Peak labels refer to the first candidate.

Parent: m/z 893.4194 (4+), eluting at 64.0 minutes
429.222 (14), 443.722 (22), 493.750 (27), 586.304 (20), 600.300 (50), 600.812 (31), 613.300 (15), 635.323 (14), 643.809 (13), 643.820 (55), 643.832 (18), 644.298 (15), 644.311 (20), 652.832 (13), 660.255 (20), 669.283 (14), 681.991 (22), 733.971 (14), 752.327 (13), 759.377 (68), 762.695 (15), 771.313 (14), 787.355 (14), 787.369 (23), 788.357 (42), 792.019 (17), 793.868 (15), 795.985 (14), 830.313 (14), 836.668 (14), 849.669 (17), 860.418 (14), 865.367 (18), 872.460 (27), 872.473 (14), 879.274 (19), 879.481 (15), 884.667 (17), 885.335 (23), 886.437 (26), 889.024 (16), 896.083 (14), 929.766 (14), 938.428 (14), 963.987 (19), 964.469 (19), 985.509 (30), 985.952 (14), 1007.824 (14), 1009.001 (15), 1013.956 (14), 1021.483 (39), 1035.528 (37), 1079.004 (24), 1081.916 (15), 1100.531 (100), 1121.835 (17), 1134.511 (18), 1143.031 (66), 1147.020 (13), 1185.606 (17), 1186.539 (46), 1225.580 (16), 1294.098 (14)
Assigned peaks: 613.300 = y9²⁺; 759.377 = y6; 787.369 = b7; 872.460 = y7; 886.437 = b8; 963.987 = y15²⁺; 985.509 = b9; 1021.483 = y16²⁺; 1035.528 = y8; 1079.004 = y17²⁺; 1100.531 = b10; 1134.511 = y18-NH3²⁺; 1143.031 = y18²⁺; 1186.539 = y19²⁺
Top candidate: TPEVTC(+57.02)VVVDVSQDDPEVQFTW(+3.99)YINNEQVR
Confidence in the match: 35%
Precursor neutral mass: 3569.648 Da

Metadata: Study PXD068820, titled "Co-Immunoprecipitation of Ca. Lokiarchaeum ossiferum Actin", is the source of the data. Organism: Candidatus Lokiarchaeum ossiferum. Mild formaldehyde crosslinking, detergent lysis, anti-Lokiactin or IgG magnetic-bead IP; on-bead LysC/trypsin digestion, C18 StageTips; nanoLC (Aurora C18, 60 min gradient) on timsTOF HT in DDA-PASEF mode; FragPipe label-free quantification. Experimental condition: material: formaldehyde-crosslinked cell lysate; treatment: anti-Lokiactin antibody pull-down; extract: immunoprecipitation, on-bead digest. Protease: trypsin. Instrument used: timsTOF HT.